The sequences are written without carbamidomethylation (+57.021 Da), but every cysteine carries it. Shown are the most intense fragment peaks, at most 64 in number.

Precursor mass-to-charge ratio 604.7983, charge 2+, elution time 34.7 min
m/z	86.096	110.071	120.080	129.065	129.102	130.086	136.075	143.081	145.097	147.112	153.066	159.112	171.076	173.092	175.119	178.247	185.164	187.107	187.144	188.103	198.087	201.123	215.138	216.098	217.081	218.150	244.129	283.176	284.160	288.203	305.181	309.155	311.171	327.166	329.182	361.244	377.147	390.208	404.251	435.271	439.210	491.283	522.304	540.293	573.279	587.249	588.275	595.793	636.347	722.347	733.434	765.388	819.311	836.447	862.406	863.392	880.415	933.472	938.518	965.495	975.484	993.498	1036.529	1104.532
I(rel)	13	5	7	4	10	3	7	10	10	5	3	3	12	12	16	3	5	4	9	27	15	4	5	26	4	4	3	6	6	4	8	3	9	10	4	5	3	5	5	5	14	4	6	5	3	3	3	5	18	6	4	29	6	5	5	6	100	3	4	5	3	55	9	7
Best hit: NTIDENSFIR, confident, 99%
PTMs: none | Theoretical neutral mass: 1207.5833 Da | Error: -1.0 ppm | Share of listed intensity explained: 60% | Bond coverage: 8 of 9 | Neutral mass: 1207.582 Da | Residues whose order the peaks leave open: N1-T2
Fragment annotation: immonium L/I (86.10) | immonium F (120.08) | y1 (175.12) | internal TI-CO (187.14) | a2 (188.10) | b2-H2O (198.09) | internal TI (215.14) | b2 (216.10) | y2 (288.20) | b3-H2O (311.17) | b3 (329.18) | y3 (435.27) | y4 (522.30) | precursor-H2O(2+) (595.79) | y5 (636.35) | y6 (765.39) | y7-H2O (862.41) | y7-NH3 (863.39) | y7 (880.42) | y8-H2O (975.48) | y8 (993.50)
Apparently also in the isolation window: TAAENDFVTLK (2+, m/z 604.81): y1 (147.11) | b2 (173.09) | b3 (244.13) | y3 (361.24) | y7 (836.45) | y8 (965.50) | y9 (1036.53)

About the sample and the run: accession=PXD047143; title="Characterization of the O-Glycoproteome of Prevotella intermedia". Organism of origin: Prevotella intermedia ATCC 25611 = DSM 20706. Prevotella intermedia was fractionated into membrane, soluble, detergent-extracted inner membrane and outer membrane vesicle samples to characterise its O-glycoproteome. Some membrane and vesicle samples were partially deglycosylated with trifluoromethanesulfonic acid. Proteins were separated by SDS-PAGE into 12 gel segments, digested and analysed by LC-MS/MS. Sample conditions: strain: ATCC 25611. Proteolysis: trypsin. Which instrument? Orbitrap Fusion Lumos.